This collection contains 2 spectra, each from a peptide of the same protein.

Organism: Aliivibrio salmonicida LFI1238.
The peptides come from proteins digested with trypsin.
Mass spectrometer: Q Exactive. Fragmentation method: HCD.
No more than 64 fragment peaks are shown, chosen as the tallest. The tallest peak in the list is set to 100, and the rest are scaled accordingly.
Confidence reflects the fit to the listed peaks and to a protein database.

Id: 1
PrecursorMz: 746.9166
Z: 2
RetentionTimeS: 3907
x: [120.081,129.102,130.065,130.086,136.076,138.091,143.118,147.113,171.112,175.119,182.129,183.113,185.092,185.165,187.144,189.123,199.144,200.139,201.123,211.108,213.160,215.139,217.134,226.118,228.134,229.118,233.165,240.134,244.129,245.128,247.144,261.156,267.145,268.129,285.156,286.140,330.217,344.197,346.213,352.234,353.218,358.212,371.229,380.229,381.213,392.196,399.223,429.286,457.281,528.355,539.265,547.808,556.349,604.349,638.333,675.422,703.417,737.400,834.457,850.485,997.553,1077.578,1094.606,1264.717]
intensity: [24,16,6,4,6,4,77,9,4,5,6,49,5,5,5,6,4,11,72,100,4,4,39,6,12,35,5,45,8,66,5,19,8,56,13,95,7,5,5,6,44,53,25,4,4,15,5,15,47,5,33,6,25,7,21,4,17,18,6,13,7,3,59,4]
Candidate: Q[Deamidated]VGIPFIVVFMNK
Conf.: 0.99
Annotated peaks:
imm(F) 120.081
y(1)-18 129.102
y(1)-17 130.086
int. GI-28 143.118
y(1) 147.113
int. GI 171.112
int. IV-28 185.165
int. VV 199.144
a(2) 201.123
b(2)-18 211.108
int. IV 213.160
int. PF-28 217.134
b(2) 229.118
y(2)-17 244.129
int. PF 245.128
int. VF 247.144
y(2) 261.156
b(3)-18 268.129
b(3) 286.140
int. VVF 346.213
int. IPF 358.212
a(4) 371.229
b(4)-18 381.213
y(3) 392.196
b(4) 399.223
int. PFIV 457.281
y(4) 539.265
y(9)^2+ 547.808
int. PFIVV 556.349
y(10)^2+ 604.349
y(5) 638.333
int. PFIVVF 703.417
y(6) 737.400
y(7) 850.485
y(8) 997.553
y(9)-17 1077.578
y(9) 1094.606
y(11) 1264.717

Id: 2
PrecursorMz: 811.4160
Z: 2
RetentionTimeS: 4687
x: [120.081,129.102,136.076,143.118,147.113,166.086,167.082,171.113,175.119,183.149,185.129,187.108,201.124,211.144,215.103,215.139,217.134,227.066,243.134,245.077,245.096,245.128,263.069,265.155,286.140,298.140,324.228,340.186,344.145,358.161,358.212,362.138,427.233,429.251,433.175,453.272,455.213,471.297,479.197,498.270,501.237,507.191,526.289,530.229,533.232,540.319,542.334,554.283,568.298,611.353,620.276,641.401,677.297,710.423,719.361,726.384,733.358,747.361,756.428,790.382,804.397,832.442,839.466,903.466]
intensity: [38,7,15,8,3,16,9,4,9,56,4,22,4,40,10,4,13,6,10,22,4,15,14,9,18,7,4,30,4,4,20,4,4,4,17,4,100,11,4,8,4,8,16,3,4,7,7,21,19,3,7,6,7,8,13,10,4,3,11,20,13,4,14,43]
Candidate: AVDM[Oxidation]PFLLPIEDVF
Conf.: 0.99
Annotated peaks:
imm(F) 120.081
a(2) 143.118
y(1) 166.086
b(2) 171.113
y(2) 265.155
b(3) 286.140
int. LLP 324.228
int. PIE 340.186
int. EDV 344.145
int. IED 358.161
int. PFL 358.212
int. VDM[Oxidation] 362.138
b(4) 433.175
int. LPIE 453.272
int. PIED 455.213
int. PFLL 471.297
int. DM[Oxidation]PF 507.191
b(5) 530.229
int. PIEDV 554.283
b(6) 677.297
y(6) 719.361
b(7)-64 726.384
b(7) 790.382
y(7) 832.442
b(8)-64 839.466
b(8) 903.466

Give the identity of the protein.
Elongation factor Tu (tuf, B6ENS0).

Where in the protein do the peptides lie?
QVGIPFIVVFMNK (125-137), AVDMPFLLPIEDVF (206-219).

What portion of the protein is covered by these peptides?
They cover 7% of the protein, 27 of its 394 residues.